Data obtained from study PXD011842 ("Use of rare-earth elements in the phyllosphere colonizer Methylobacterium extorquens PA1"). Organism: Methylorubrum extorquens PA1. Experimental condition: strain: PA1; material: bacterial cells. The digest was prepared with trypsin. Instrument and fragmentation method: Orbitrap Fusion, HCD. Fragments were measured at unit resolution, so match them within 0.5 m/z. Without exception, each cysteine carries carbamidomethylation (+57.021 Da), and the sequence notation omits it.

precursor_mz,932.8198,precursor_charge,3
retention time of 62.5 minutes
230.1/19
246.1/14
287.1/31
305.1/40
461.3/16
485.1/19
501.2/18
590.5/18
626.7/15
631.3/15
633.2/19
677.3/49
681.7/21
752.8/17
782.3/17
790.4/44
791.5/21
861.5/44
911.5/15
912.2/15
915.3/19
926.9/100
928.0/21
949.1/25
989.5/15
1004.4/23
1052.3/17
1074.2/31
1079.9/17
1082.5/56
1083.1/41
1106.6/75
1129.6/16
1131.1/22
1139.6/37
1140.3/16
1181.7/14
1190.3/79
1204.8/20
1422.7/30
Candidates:
1. CGSLTNPGIRPVGIAVNTQALSESQAR [very high, 99%]
Modifications: only the fixed ones; Formula: C116H198N38O40S; Monoisotopic mass: 2795.4348 Da; Mass error: +1.0 ppm; Cleavages seen: 14 of 26; Protein: EBNA-1 nuclear protein (TK0001_3127, A0A2N9AR03); Location: 275-301; Organism: Methylorubrum extorquens
Labelled peaks:
246.1 y2
287.1 b3-H2O
305.1 b3
461.3 y4
501.2 b5-H2O
590.5 y5
633.2 b6
677.3 y6
790.4 y7
791.5 y7 13C
861.5 y8
926.9 prec-H2O^3
949.1 y18^2
989.5 y9
1004.4 b20^2
1082.5 y21^2
1131.1 y22-NH3^2 or y22-H2O^2
1139.6 y22^2
1190.3 y23^2
1204.8 y11
1422.7 b14